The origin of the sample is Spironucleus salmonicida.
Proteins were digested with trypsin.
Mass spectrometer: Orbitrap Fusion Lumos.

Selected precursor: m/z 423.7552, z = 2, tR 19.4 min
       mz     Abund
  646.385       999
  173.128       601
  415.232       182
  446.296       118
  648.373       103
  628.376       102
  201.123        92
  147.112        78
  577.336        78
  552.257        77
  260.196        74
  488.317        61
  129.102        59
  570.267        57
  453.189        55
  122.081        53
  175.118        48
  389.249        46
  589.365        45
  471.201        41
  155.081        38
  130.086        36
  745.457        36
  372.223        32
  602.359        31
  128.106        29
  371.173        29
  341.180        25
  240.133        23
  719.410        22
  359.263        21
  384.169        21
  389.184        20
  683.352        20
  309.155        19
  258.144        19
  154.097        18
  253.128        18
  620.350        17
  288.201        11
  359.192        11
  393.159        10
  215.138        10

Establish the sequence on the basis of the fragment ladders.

Precursor record: m/z 423.7552 | charge 2+ | neutral mass 845.496 Da.

y ions, from the C-terminus, starting at water plus a proton (19.018):
y1 175.118: +156.100 = R
y2 288.201: +113.083 = L/I
y3 389.249: +101.048 = T
y4 488.317: +99.068 = V
y5 589.365: +101.048 = T
y6 646.385: +57.020 = G
y7 745.457: +99.072 = V
Difference between MH+ and the last y ion: 101.05 = T

Take a proton (1.007) as the start and read the b series from the N-terminus:
b2 201.123: +200.116 = a gap that could be L/I + S, or T + V
b3 258.144: +57.021 = G
b4 359.192: +101.048 = T

Record: peptide TVGTVTLR, matched; mass 845.497 Da, calculated. The ladders do not distinguish L from I.

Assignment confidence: 99%
Ions assigned: {"y1": 175.118, "y2": 288.201, "y3": 389.249, "y4": 488.317, "y5": 589.365, "y6": 646.385, "y7": 745.457, "b2": 201.123, "b3": 258.144, "b4": 359.192, "y3-NH3": 372.223, "y6-H2O": 628.376, "b3-H2O": 240.133, "b4-H2O": 341.180, "a2": 173.128, "int. TL": 215.138}
Looks chimeric with: QAAMSVIK/2 at m/z 424.24, with y1 147.112, y2 260.196, y3 359.263, y4 446.296, y5 577.336, y6 648.373, y7 719.410